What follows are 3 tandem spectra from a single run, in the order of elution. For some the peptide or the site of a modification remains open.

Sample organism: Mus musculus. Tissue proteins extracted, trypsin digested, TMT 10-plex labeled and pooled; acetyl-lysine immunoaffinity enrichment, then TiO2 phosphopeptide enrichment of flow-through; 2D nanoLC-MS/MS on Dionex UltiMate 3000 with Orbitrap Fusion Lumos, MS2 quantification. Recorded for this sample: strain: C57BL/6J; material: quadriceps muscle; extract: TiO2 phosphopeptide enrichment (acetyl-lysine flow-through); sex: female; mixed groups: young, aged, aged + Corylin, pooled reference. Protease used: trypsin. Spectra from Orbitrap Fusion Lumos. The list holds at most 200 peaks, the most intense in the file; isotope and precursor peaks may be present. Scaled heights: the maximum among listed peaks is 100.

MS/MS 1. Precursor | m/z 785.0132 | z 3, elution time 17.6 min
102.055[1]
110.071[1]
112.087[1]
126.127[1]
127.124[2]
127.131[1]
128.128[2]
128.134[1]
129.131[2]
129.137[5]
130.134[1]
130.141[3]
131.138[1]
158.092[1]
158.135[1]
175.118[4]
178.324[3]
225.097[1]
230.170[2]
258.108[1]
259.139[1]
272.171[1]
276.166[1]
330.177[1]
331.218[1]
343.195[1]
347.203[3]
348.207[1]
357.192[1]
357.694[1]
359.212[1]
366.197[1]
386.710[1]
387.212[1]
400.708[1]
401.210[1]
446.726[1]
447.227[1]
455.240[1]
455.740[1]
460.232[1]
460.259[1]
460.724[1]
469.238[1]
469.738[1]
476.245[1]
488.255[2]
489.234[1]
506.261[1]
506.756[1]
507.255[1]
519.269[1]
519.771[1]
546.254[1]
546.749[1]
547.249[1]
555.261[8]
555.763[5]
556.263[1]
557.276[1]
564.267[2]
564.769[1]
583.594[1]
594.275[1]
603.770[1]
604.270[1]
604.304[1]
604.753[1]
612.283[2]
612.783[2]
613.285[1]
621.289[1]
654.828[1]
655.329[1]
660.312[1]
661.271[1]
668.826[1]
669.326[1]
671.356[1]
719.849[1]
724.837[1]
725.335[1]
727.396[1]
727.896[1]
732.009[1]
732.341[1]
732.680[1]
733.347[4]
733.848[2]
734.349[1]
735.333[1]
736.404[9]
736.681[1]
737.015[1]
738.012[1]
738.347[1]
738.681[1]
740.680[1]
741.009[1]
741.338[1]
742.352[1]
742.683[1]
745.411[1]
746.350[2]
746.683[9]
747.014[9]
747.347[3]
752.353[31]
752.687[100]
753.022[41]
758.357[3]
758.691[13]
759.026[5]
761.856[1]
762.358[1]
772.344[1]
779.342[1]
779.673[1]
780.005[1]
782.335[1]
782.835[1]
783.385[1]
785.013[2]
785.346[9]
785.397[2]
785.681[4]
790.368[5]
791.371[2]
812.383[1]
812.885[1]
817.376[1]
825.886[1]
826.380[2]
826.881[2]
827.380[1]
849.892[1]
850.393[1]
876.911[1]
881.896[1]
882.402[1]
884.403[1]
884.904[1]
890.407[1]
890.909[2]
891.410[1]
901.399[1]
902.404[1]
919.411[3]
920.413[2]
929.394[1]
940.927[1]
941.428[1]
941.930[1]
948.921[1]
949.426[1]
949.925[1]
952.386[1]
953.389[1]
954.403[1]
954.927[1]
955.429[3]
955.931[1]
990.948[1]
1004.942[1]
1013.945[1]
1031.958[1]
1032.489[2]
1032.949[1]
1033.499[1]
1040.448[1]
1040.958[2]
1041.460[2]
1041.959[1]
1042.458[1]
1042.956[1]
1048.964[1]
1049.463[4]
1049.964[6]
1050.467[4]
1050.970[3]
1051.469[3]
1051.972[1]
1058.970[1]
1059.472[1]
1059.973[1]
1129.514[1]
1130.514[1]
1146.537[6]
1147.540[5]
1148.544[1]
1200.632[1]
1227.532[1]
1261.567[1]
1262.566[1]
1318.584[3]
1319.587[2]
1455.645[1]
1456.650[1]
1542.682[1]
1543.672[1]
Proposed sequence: (+229.16)-EESRS(+79.97)HGDNLEGQ(+0.98)QEATR
How sure: 90%
Not ruled out: -
Modifications: a TMT 6/10/11-plex tag on the N-terminus, phosphorylation on S5 and deamidation on Q13 | Calculated monoisotopic mass: 2352.0182 Da | Intensity explained: 35% | Backbone bonds with an ion: 16 of 17 | Species: Mus musculus
Peaks accounted for: 175.118 (y1 +R), 276.166 (y2 +T), 347.203 (y3 +A), 476.245 (y4 +E), 604.304 (y5 +Q), 733.347 (y6 +Q(+0.98)), 790.368 (y7 +G), 919.411 (y8 +E), 1032.489 (y9 +L), 1146.537 (y10 +N), 1261.567 (y11 +D), 1318.584 (y12 +G), 1455.645 (y13 +H), 359.212 (b1 +(+229.16)-E), 488.255 (b2 +E), 366.197 (b4++ +SR), 661.271 (b9++), 782.335 (b11++ +LE), 158.092 (y1-NH3), 259.139 (y2-NH3), 330.177 (y3-NH3), 901.399 (y8-H2O), 1129.514 (y10-NH3), 884.403 (y16-H3PO4++), 948.921 (y17-H3PO4++), 557.276 (b3-H2O), 357.192 (b4-H2O++), 400.708 (b5-H3PO4++), 469.238 (b6-H3PO4++), 555.261 (b8-H3PO4++), 612.283 (b9-H3PO4++), 668.826 (b10-H3PO4++), 761.856 (b12-H3PO4++), 826.380 (b13-H3PO4++), 890.407 (b14-H3PO4++), 954.927 (b15-H3PO4++), 331.218 (a1), 460.259 (a2), 752.353 (p-H3PO4+++), 779.342 (p-NH3+++), 785.013 (p+++), 102.055 (imm. E), 110.071 (imm. H), 112.087 (imm. R-NH3), 230.170 (intact tag), 126.127 (reporter), 127.124 (reporter), 127.131 (reporter), 128.128 (reporter), 128.134 (reporter), 129.131 (reporter), 129.137 (reporter), 130.134 (reporter), 130.141 (reporter), 131.138 (reporter), 348.207 (y3 M+1), 357.694 (b4-H2O++ M+1), 401.210 (b5-H3PO4++ M+1), 469.738 (b6-H3PO4++ M+1), 555.763 (b8-H3PO4++ M+1), 556.263 (b8-H3PO4++ M+2), 612.783 (b9-H3PO4++ M+1), 613.285 (b9-H3PO4++ M+2), 669.326 (b10-H3PO4++ M+1), 734.349 (y6 M+1), 779.673 (p-NH3+++ M+1), 780.005 (p-NH3+++ M+2), 782.835 (b11++ M+1), 791.371 (y7 M+1), 826.881 (b13-H3PO4++ M+1), 827.380 (b13-H3PO4++ M+2), 890.909 (b14-H3PO4++ M+1), 891.410 (b14-H3PO4++ M+2), 902.404 (y8-H2O M+1), 920.413 (y8 M+1), 949.426 (y17-H3PO4++ M+1), 949.925 (y17-H3PO4++ M+2), 955.429 (b15-H3PO4++ M+1), 955.931 (b15-H3PO4++ M+2), 1033.499 (y9 M+1), 1130.514 (y10-NH3 M+1), 1147.540 (y10 M+1), 1148.544 (y10 M+2), 1262.566 (y11 M+1), 1319.587 (y12 M+1), 1456.650 (y13 M+1)

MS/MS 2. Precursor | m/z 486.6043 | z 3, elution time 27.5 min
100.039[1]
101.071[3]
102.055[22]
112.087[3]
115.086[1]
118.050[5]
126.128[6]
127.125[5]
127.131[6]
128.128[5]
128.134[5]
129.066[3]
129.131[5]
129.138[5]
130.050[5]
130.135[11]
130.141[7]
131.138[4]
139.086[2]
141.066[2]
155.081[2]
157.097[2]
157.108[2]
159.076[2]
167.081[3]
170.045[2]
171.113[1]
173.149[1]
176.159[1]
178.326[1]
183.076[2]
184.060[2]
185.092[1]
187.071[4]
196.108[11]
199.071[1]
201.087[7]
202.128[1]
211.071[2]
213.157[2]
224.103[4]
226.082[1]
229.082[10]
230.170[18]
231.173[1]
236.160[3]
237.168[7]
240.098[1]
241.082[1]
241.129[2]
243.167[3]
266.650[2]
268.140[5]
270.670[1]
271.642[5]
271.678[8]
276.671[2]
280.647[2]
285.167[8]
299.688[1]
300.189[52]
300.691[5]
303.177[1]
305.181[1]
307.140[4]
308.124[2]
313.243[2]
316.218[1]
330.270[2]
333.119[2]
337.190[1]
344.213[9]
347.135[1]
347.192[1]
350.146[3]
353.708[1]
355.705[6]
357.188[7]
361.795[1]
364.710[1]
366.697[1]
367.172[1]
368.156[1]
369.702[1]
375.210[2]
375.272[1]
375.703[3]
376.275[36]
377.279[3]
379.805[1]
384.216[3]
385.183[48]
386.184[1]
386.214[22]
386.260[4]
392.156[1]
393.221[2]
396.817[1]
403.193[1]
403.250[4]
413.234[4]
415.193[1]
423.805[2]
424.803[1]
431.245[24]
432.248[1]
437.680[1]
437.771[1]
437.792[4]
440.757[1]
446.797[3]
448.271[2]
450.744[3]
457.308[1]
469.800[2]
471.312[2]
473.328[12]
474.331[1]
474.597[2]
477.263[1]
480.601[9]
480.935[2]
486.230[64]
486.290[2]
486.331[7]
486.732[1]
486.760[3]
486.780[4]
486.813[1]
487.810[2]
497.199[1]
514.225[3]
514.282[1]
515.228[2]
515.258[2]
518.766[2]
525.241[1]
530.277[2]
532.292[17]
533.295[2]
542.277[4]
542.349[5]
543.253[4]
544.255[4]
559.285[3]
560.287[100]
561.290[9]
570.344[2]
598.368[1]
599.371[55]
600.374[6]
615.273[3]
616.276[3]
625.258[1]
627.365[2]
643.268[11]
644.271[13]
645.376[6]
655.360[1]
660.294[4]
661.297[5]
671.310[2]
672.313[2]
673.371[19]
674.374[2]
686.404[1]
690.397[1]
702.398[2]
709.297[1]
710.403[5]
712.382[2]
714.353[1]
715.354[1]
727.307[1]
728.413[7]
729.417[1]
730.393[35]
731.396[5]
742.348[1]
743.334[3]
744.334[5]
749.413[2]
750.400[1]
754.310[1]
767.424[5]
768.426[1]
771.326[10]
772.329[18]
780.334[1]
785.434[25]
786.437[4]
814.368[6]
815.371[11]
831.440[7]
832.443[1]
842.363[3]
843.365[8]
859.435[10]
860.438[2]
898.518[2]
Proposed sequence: (+229.16)-NSELGQ(-17.03)GSPK(+229.16)
How sure: 75%
Not ruled out: -
Peaks accounted for: 376.275 (y1 +K(+229.16)), 473.328 (y2 +P), 237.168 (y2++), 728.413 (y5 +Q(-17.03)GS), 364.710 (y5++), 785.434 (y6 +G), 393.221 (y6++), 898.518 (y7 +L), 514.282 (y8++ +E), 344.213 (b1 +(+229.16)-N), 431.245 (b2 +S), 560.287 (b3 +E), 673.371 (b4 +L), 730.393 (b5 +G), 542.349 (y3-H2O), 271.678 (y3-H2O++), 599.371 (y4-H2O), 300.189 (y4-H2O++), 710.403 (y5-H2O), 355.705 (y5-H2O++), 767.424 (y6-H2O), 384.216 (y6-H2O++), 440.757 (y7-H2O++), 413.234 (b2-H2O), 542.277 (b3-H2O), 655.360 (b4-H2O), 712.382 (b5-H2O), 316.218 (a1), 403.250 (a2), 532.292 (a3), 645.376 (a4), 702.398 (a5), 480.601 (p-H2O+++), 157.097 (internal SP-CO), 167.081 (internal SP-H2O), 171.113 (internal LG), 185.092 (internal SP), 226.082 (internal GQ(-17.03)G), 102.055 (imm. E), 230.170 (intact tag), 126.128 (reporter), 127.125 (reporter), 127.131 (reporter), 128.128 (reporter), 128.134 (reporter), 129.131 (reporter), 129.138 (reporter), 130.135 (reporter), 130.141 (reporter), 131.138 (reporter), 231.173 (intact tag M+1), 300.691 (y4-H2O++ M+1), 377.279 (y1 M+1), 432.248 (b2 M+1), 474.331 (y2 M+1), 480.935 (p-H2O+++ M+1), 533.295 (a3 M+1), 561.290 (b3 M+1), 600.374 (y4-H2O M+1), 674.374 (b4 M+1), 729.417 (y5 M+1), 731.396 (b5 M+1), 768.426 (y6-H2O M+1), 786.437 (y6 M+1)

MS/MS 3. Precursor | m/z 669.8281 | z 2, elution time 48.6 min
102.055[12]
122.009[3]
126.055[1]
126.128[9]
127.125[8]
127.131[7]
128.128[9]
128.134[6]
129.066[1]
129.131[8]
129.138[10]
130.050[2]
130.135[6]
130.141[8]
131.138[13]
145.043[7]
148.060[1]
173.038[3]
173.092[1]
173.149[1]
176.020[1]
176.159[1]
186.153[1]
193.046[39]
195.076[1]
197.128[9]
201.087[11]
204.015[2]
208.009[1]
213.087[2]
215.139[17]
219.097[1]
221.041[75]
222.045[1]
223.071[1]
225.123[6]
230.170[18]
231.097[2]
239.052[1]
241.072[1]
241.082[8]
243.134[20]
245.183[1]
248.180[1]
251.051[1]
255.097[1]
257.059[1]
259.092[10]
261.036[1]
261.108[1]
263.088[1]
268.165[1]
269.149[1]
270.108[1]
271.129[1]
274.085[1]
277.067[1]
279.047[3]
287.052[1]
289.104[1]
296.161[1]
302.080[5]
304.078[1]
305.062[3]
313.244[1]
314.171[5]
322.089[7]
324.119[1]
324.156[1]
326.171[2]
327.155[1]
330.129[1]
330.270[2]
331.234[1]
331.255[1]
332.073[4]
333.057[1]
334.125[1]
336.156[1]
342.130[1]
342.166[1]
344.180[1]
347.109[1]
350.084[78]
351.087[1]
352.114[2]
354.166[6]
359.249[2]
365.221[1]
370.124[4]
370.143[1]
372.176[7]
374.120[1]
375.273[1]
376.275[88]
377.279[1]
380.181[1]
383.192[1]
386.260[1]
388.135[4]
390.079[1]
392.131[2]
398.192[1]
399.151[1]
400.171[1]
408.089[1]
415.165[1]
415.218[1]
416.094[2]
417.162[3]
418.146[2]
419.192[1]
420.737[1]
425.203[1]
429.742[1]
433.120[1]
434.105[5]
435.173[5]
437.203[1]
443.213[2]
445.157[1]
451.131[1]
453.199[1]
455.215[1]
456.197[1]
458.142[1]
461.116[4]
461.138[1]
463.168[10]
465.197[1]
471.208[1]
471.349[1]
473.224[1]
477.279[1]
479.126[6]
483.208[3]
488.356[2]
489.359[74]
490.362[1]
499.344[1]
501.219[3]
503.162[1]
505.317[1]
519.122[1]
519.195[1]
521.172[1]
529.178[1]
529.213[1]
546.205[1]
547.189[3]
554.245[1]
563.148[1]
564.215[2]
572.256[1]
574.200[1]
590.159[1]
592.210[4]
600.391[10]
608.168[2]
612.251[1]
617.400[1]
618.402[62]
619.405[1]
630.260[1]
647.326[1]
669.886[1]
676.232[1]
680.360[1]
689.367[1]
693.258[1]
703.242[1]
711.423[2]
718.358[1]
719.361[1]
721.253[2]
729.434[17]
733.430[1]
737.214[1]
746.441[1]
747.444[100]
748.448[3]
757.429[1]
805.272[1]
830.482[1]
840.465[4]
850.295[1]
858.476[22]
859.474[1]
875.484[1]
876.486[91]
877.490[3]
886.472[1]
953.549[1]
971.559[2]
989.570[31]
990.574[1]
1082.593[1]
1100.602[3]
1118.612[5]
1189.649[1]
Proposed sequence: C(+45.99)AELEEELK(+229.16)
How sure: 99%
Not ruled out: -
Modifications: methylthio (MMTS) blocking on C1 and a TMT 6/10/11-plex tag on K9 | Calculated monoisotopic mass: 1337.6410 Da | Intensity explained: 87% | Backbone bonds with an ion: 8 of 8 | Species: Mus musculus
Peaks accounted for: 376.275 (y1 +K(+229.16)), 489.359 (y2 +L), 618.402 (y3 +E), 747.444 (y4 +E), 876.486 (y5 +E), 989.570 (y6 +L), 1118.612 (y7 +E), 1189.649 (y8 +A), 221.041 (b2 +C(+45.99)A), 350.084 (b3 +E), 463.168 (b4 +L), 592.210 (b5 +E), 721.253 (b6 +E), 850.295 (b7 +E), 359.249 (y1-NH3), 471.349 (y2-H2O), 600.391 (y3-H2O), 729.434 (y4-H2O), 365.221 (y4-H2O++), 858.476 (y5-H2O), 429.742 (y5-H2O++), 971.559 (y6-H2O), 1100.602 (y7-H2O), 332.073 (b3-H2O), 445.157 (b4-H2O), 574.200 (b5-H2O), 703.242 (b6-H2O), 122.009 (a1), 193.046 (a2), 322.089 (a3), 435.173 (a4), 564.215 (a5), 693.258 (a6), 173.092 (internal AE-CO), 201.087 (internal AE), 215.139 (internal EL-CO), 225.123 (internal EL-H2O), 231.097 (internal EE-CO), 241.082 (internal EE-H2O), 243.134 (internal EL), 259.092 (internal EE), 296.161 (internal AEL-H2O), 314.171 (internal AEL), 354.166 (internal ELE-H2O), 370.124 (internal EEE-H2O), 372.176 (internal ELE), 388.135 (internal EEE), 443.213 (internal AELE), 501.219 (internal ELEE), 102.055 (imm. E), 230.170 (intact tag), 126.128 (reporter), 127.125 (reporter), 127.131 (reporter), 128.128 (reporter), 128.134 (reporter), 129.131 (reporter), 129.138 (reporter), 130.135 (reporter), 130.141 (reporter), 131.138 (reporter), 222.045 (b2 M+1), 351.087 (b3 M+1), 377.279 (y1 M+1), 490.362 (y2 M+1), 619.405 (y3 M+1), 748.448 (y4 M+1), 859.474 (y5-H2O M+1), 877.490 (y5 M+1), 990.574 (y6 M+1)